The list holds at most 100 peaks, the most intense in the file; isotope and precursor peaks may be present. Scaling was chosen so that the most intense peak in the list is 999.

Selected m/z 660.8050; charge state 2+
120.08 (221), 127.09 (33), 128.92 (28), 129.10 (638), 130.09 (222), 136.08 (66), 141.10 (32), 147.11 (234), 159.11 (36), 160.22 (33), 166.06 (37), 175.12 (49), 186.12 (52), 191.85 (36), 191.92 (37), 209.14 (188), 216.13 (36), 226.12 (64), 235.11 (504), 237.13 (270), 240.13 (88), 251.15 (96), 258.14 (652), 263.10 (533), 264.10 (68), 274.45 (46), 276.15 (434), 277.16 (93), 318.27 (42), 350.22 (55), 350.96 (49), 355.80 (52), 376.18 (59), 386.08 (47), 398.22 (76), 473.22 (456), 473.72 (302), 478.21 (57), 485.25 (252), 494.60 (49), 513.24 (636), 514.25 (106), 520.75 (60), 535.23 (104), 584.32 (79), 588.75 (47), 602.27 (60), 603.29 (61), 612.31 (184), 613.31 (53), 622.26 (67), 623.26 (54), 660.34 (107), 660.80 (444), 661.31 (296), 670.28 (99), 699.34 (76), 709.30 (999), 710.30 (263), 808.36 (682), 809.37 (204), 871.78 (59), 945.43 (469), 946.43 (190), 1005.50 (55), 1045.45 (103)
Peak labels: 147.11 (y1), 276.15 (y2), 478.21 (y4), 535.23 (y5), 622.26 (y6), 709.30 (y7), 808.36 (y8), 945.43 (y9), 473.22 (y9(2+)), 603.29 (y11(2+)), 263.10 (b2), 376.18 (b3), 513.24 (b4), 612.31 (b5), 699.34 (b6), 1045.45 (b10), 129.10 (y1-H2O), 130.09 (y1-NH3), 258.14 (y2-H2O), 520.75 (y10-H2O(2+)), 235.11 (a2), 485.25 (a4), 584.32 (a5), 660.80 (precursor(2+)), 209.14 (internal HV-CO), 237.13 (internal HV), 251.15 (internal LH), 350.22 (internal LHV), 398.22 (internal FLH), 120.08 (immonium F), 264.10 (b2 isotope), 277.16 (y2 isotope), 473.72 (y9(2+) isotope), 514.25 (b4 isotope), 613.31 (b5 isotope), 710.30 (y7 isotope), 809.37 (y8 isotope), 946.43 (y9 isotope)
ID: DFLHVSSGSDEK
Assignment confidence: almost certain, 99%
Modifications: none | Elemental formula: C56H85N15O22 | Precursor mass error: -3.0 ppm | Protein's organism: Saccharomyces cerevisiae

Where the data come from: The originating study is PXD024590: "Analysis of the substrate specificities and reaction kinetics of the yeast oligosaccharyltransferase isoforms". The sample was sourced from Saccharomyces cerevisiae. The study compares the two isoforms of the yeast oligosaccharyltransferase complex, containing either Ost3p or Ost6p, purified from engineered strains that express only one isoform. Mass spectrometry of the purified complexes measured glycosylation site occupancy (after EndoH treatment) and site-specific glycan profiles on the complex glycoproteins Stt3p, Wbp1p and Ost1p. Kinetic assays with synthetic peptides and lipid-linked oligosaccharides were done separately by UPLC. Experimental condition: strain: BY4742 derivative; material: purified oligosaccharyltransferase complex; genotype: OST3 complex only (ost6 deletion, OST3 overexpression, OST4-1D4 tag); extract: tryptic peptides, EndoH deglycosylated. The protease here was trypsin. MS/MS on Q Exactive, fragmentation by HCD.